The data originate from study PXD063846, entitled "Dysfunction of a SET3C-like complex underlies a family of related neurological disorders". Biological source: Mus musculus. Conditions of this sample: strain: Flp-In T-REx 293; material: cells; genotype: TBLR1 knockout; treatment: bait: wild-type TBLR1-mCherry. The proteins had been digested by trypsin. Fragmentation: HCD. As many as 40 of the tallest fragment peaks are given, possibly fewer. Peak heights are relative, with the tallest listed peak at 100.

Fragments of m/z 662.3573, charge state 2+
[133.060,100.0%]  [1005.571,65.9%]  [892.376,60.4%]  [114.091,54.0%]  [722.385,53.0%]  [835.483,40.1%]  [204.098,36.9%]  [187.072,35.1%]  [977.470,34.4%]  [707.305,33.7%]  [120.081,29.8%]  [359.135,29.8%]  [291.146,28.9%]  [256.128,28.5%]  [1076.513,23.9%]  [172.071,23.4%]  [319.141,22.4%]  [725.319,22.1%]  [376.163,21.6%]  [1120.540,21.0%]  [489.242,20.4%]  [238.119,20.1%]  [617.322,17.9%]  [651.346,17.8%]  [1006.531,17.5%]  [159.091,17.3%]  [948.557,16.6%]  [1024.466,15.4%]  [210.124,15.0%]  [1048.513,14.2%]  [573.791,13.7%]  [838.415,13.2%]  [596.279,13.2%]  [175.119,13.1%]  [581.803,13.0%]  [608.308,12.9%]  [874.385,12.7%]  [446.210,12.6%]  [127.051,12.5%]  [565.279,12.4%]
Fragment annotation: 120.08 Imm-F | 172.07 b1 | 175.12 y1 | 291.15 a2 | 319.14 b2 | 359.14 b3-NH3 | 376.16 b3 | 489.24 b4 | 651.35 y5 | 722.39 y6 | 835.48 y7 | 948.56 y8 | 1005.57 y9
Match: (cam)-NFGLIASFLER
ID confidence: 0.85
Other candidates: anything else - 0.15
Mods: carbamidomethylation on the N-terminus
Chemical formula: C61H94N16O17
Calculated mass: 1322.6983 Da
Precursor mass error: +1.3 ppm
Explained intensity: 36%
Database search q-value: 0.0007
From protein: Nuclear receptor corepressor 2 (Ncor2, Q9WU42)
Position in protein: 450-460
Species: Mus musculus
Precursor neutral mass: 1322.700 Da
Order taken from the database: S7-E10